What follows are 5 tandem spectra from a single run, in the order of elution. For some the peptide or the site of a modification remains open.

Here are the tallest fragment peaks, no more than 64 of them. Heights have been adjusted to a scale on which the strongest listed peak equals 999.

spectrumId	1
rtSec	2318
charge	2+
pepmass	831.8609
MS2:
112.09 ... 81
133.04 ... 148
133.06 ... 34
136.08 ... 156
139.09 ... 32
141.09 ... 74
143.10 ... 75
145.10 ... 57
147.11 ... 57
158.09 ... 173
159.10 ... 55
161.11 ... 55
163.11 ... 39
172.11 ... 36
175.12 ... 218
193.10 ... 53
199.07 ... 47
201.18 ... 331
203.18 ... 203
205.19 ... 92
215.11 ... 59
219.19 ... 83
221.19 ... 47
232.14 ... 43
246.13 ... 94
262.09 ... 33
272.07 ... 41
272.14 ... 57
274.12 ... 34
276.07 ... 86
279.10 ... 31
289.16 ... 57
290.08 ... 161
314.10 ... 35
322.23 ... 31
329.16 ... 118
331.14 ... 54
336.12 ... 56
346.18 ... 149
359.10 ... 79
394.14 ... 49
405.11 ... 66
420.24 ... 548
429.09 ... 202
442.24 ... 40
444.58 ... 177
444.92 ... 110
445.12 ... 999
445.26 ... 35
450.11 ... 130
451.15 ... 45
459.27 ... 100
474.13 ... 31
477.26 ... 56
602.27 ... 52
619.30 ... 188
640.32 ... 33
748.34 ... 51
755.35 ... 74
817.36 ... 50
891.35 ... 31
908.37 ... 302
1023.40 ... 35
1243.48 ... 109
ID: (itraq8)-N(deam)GYDC(cam)EC(cam)LGGGR (99%)
PTMs: an iTRAQ 8-plex tag on the N-terminus, deamidation on N1, carbamidomethylation on C5 and carbamidomethylation on C7; Precursor error: -0.5 ppm; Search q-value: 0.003
Ions assigned: 175.12 -> y1; 232.14 -> y2; 289.16 -> y3; 346.18 -> y4; 459.27 -> y5; 619.30 -> y6; 748.34 -> y7; 908.37 -> y8; 1023.40 -> y9; 1243.48 -> y11; 420.24 -> b1; 477.26 -> b2; 640.32 -> b3; 755.35 -> b4; 158.09 -> y1-NH3; 215.11 -> y2-NH3; 272.14 -> y3-NH3; 329.16 -> y4-NH3; 442.24 -> y5-NH3; 602.27 -> y6-NH3; 891.35 -> y8-NH3; 331.14 -> int. C(cam)LG; 336.12 -> int. GYD; 405.11 -> int. DC(cam)E; 450.11 -> int. C(cam)EC(cam); 112.09 -> Imm-R-NH3; 133.04 -> Imm-C(cam); 136.08 -> Imm-Y

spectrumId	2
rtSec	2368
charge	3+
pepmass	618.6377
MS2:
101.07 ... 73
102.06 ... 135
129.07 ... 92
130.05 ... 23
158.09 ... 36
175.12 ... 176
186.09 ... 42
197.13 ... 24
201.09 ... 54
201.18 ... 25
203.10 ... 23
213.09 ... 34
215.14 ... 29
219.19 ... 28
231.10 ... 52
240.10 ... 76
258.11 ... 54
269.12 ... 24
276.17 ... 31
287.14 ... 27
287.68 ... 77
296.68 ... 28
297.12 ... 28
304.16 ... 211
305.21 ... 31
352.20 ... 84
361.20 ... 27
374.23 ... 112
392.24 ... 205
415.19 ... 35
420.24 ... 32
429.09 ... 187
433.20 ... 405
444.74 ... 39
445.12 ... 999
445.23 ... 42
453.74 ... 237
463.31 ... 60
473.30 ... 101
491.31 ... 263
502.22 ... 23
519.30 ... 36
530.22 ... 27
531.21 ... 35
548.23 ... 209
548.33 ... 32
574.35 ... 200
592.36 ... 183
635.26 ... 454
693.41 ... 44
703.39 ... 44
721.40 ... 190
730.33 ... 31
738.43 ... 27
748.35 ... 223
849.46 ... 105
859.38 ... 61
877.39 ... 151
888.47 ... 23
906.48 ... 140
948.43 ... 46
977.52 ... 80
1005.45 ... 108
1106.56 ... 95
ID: (itraq8)-SVTEQGAELSN(deam)EER (99%)
PTMs: an iTRAQ 8-plex tag on the N-terminus and deamidation on N11; Precursor error: -2.4 ppm; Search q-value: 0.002
Ions assigned: 175.12 -> y1; 304.16 -> y2; 433.20 -> y3; 548.23 -> y4; 635.26 -> y5; 748.35 -> y6; 877.39 -> y7; 948.43 -> y8; 1005.45 -> y9; 392.24 -> b1; 491.31 -> b2; 592.36 -> b3; 721.40 -> b4; 849.46 -> b5; 906.48 -> b6; 977.52 -> b7; 1106.56 -> b8; 158.09 -> y1-NH3; 287.14 -> y2-NH3; 415.19 -> y3-H2O; 530.22 -> y4-H2O; 531.21 -> y4-NH3; 730.33 -> y6-H2O; 859.38 -> y7-H2O; 473.30 -> b2-H2O; 574.35 -> b3-H2O; 703.39 -> b4-H2O; 888.47 -> b6-H2O; 463.31 -> a2; 693.41 -> a4; 129.07 -> int. GA; 186.09 -> int. QG; 201.09 -> int. AE; 203.10 -> int. TE-CO; 213.09 -> int. TE-H2O; 231.10 -> int. TE; 240.10 -> int. EQ-H2O; 258.11 -> int. EQ; 101.07 -> Imm-Q; 102.06 -> Imm-E; 305.21 -> intact tag

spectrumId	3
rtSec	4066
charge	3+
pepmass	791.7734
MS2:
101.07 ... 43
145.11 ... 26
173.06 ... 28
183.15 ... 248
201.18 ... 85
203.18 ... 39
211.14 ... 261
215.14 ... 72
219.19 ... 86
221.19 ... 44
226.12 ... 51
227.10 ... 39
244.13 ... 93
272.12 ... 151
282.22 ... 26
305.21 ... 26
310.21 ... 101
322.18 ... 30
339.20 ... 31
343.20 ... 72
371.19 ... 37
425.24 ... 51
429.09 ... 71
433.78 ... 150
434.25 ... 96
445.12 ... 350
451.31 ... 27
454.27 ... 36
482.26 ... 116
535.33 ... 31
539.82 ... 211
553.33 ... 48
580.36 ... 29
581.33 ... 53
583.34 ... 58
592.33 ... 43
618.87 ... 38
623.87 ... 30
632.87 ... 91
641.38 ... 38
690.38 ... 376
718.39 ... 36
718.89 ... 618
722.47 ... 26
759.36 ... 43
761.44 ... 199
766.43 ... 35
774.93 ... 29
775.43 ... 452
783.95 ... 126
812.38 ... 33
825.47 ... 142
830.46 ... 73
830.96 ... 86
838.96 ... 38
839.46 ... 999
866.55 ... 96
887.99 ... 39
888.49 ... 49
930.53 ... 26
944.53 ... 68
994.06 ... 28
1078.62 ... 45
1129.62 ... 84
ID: (itraq8)-EK(itraq8)PDSVDGLQPLVN(deam)GVP (90%)
PTMs: an iTRAQ 8-plex tag on the N-terminus, an iTRAQ 8-plex tag on K2 and deamidation on N14; Precursor error: -2.7 ppm
Ions assigned: 215.14 -> y2; 434.25 -> b1; 866.55 -> b2; 433.78 -> b2++; 1078.62 -> b4; 539.82 -> b4++; 583.34 -> b5++; 632.87 -> b6++; 690.38 -> b7++; 718.89 -> b8++; 775.43 -> b9++; 839.46 -> b10++; 887.99 -> b11++; 944.53 -> b12++; 994.06 -> b13++; 1129.62 -> b16++; 623.87 -> b6-H2O++; 766.43 -> b9-H2O++; 830.46 -> b10-H2O++; 830.96 -> b10-NH3++; 173.06 -> int. DG; 183.15 -> int. PL-CO; 211.14 -> int. PL; 226.12 -> int. QP; 272.12 -> int. VDG; 310.21 -> int. PLV; 339.20 -> int. LQP; 371.19 -> int. VN(deam)GV; 425.24 -> int. PLVN(deam); 482.26 -> int. PLVN(deam)G; 581.33 -> int. PLVN(deam)GV; 101.07 -> Imm-Q; 305.21 -> intact tag; 888.49 -> b11++ M+1

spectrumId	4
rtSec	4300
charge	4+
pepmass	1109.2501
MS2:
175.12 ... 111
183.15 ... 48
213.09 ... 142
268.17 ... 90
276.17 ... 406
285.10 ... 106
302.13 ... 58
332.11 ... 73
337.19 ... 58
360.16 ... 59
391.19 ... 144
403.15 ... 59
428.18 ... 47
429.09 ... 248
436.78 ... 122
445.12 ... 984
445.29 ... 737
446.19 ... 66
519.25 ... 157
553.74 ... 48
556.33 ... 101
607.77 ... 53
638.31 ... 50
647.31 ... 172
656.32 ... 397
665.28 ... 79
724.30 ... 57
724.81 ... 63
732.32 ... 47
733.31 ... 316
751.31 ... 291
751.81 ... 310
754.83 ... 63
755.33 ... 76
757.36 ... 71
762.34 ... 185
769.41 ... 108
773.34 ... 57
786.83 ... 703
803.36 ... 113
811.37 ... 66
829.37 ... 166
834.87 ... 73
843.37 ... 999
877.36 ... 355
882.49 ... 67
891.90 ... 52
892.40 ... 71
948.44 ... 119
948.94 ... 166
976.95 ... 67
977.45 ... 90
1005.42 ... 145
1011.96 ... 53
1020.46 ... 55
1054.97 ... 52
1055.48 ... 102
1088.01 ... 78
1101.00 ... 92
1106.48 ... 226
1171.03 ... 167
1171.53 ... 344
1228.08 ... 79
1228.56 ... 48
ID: M(ox)HQYRAPGEQDGDALPLGSSVDILATDDPDFTQDDQQDTR (80%) or MH(ox)QYRAPGEQDGDALPLGSSVDILATDDPDFTQDDQQDTR (15%)
Localization is not certain.
Ions assigned (top candidate): 175.12 -> y1; 276.17 -> y2; 391.19 -> y3; 519.25 -> y4; 647.31 -> y5; 762.34 -> y6; 877.36 -> y7; 1005.42 -> y8; 1106.48 -> y9; 553.74 -> y9++; 733.31 -> y12++; 285.10 -> b2; 732.32 -> b5; 803.36 -> b6; 607.77 -> b10++; 665.28 -> b11++; 751.31 -> b13++; 786.83 -> b14++; 843.37 -> b15++; 891.90 -> b16++; 948.44 -> b17++; 976.95 -> b18++; 1020.46 -> b19++; 1171.03 -> b22++; 724.30 -> y12-H2O++; 1011.96 -> b19-NH3++; 1054.97 -> b20-H2O++; 1055.48 -> b20-NH3++; 213.09 -> int. DP; 268.17 -> int. PLG; 302.13 -> int. SVD; 332.11 -> int. TDD; 360.16 -> int. PDF; 403.15 -> int. ATDD; 724.81 -> y12-H2O++ M+1; 751.81 -> b13++ M+1; 892.40 -> b16++ M+1; 948.94 -> b17++ M+1; 977.45 -> b18++ M+1; 1171.53 -> b22++ M+1

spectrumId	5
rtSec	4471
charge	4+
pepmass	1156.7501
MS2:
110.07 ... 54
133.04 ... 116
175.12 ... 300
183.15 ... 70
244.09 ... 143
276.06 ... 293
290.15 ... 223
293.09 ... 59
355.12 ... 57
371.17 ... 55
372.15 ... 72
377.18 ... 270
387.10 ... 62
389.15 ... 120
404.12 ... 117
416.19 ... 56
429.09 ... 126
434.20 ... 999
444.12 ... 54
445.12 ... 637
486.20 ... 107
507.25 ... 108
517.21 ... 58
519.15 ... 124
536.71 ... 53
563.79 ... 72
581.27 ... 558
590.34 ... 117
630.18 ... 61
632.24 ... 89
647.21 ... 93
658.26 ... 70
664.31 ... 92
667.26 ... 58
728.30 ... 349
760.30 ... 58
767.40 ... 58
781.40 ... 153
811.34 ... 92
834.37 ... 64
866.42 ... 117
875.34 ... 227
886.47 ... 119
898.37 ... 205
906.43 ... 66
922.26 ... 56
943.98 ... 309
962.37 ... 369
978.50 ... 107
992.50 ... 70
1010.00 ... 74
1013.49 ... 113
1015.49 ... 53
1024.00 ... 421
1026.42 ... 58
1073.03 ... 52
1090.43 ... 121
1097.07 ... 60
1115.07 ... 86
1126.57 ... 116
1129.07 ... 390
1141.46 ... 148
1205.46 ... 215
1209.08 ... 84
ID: (itraq8)-EGVM(ox)EFLLANHPLDC(cam)PIC(cam)DQGGEC(cam)DLQDQSMM(diox)FGSDR (60%) or (itraq8)-EGVM(ox)EFLLANHPLDC(cam)PIC(cam)DQGGEC(cam)DLQDQSM(diox)MFGSDR (30%)
Localization is not certain.
Ions assigned (top candidate): 175.12 -> y1; 290.15 -> y2; 377.18 -> y3; 434.20 -> y4; 581.27 -> y5; 875.34 -> y7; 962.37 -> y8; 1090.43 -> y9; 1205.46 -> y10; 667.26 -> y11++; 590.34 -> b3; 866.42 -> b5; 1013.49 -> b6; 1126.57 -> b7; 781.40 -> b11++; 886.47 -> b13++; 943.98 -> b14++; 1024.00 -> b15++; 1129.07 -> b17++; 1209.08 -> b18++; 416.19 -> y4-H2O; 536.71 -> y9-H2O++; 658.26 -> y11-H2O++; 1015.49 -> b15-NH3++; 244.09 -> int. DQ; 276.06 -> int. DC(cam); 371.17 -> int. C(cam)PI; 372.15 -> int. QDQ; 389.15 -> int. LDC(cam); 404.12 -> int. C(cam)DQ; 486.20 -> int. PLDC(cam); 517.21 -> int. IC(cam)DQ; 110.07 -> Imm-H; 133.04 -> Imm-C(cam)

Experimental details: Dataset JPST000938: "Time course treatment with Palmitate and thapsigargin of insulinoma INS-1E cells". Sampled organism(s): Rattus rattus. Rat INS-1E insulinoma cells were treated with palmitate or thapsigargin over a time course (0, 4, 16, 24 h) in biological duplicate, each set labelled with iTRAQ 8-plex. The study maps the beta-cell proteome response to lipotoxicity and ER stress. Recorded for this sample: material: INS-1E insulinoma cells; strain: INS-1E. The protease here was trypsin. Tandem mass spectra were obtained on LTQ Orbitrap Velos by means of HCD fragmentation.